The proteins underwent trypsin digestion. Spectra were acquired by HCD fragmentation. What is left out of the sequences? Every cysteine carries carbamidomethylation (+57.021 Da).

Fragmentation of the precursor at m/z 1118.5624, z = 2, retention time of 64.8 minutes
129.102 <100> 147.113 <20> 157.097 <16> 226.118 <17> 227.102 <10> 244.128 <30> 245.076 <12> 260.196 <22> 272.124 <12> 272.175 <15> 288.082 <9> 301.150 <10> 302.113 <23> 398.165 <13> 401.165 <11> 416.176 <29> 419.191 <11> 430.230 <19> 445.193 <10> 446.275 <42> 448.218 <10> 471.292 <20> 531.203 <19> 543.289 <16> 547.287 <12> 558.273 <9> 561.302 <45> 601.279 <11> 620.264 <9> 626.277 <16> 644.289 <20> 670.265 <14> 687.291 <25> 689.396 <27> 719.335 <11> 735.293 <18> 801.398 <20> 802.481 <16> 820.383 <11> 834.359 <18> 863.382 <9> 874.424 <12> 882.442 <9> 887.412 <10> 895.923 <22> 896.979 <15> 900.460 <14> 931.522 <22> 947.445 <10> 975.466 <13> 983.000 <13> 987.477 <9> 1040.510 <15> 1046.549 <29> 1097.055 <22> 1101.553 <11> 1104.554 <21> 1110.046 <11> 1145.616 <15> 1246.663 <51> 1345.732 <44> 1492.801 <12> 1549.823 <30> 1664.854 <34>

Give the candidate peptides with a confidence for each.
1) [+43.0058]-IDGDKDGFVTVDELKDWIK (0.99)

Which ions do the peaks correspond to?
a1 (129.102) | y1 (147.113) | b1 (157.097) | a2 (244.128) | int(DE) (245.076) | y2 (260.196) | b2 (272.124) | int(DGD) (288.082) | a3 (301.150) | int(DW) (302.113) | int(DGDK) (416.176) | int(DGFV) (419.191) | int(TVDE) (445.193) | y3 (446.275) | int(KDGF) (448.218) | y4-H2O (543.289) | y4 (561.302) | b12-H2O^2+ (644.289) | b6-NH3 (670.265) | b6 (687.291) | y5 (689.396) | y6 (802.481) | b16-NH3^2+ (887.412) | b16^2+ (895.923) | y15^2+ (896.979) | y7 (931.522) | y17^2+ (983.000) | y18^2+ (1040.510) | y8 (1046.549) | parent-NH3^2+ (1110.046) | y9 (1145.616) | y10 (1246.663) | y11 (1345.732) | y12 (1492.801) | y13 (1549.823) | y14 (1664.854)

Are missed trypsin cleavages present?
The enzyme failed to cut after K5 and K15, giving a count of 2.

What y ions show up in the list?
y1, y2, y3, y4, y5, y6, y7, y8, y9, y10, y11, y12, y13, y14, y15, y17 and y18.

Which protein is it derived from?
Calumenin (CALU, O43852), residues 80 to 98.

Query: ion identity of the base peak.
The peak at m/z 129.102 is the ion a1, which here means the first residue (I), charge 1+, minus CO.